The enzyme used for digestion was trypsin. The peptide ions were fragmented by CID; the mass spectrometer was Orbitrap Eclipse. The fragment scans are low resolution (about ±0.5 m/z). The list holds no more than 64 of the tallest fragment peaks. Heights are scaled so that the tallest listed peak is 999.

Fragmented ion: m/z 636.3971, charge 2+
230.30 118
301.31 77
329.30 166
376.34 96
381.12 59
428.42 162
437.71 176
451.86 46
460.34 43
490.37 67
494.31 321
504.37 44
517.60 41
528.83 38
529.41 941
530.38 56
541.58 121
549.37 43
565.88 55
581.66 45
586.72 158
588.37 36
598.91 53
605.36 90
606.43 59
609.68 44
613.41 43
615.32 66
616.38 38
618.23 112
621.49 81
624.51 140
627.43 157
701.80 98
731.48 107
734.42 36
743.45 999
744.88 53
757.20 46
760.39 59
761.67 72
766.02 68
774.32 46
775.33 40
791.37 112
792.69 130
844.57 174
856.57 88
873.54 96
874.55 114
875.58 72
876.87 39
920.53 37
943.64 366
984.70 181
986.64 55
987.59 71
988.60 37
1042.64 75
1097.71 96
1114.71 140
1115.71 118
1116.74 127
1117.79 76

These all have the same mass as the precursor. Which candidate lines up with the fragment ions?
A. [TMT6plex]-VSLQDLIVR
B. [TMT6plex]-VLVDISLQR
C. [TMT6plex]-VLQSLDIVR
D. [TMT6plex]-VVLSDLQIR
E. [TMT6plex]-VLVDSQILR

Option: D; peptide: [TMT6plex]-VVLSDLQIR. The matched b and y ions number 8 for A, 7 for B, 4 for C, 11 for D and 9 for E.

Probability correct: 99%
Fragment annotation:
301.31 a1
329.30 b1
428.42 b2
529.41 y4
530.38 y4 M+1
541.58 b3
731.48 y6
743.45 b5
844.57 y7
856.57 b6
943.64 y8
984.70 b7
1097.71 b8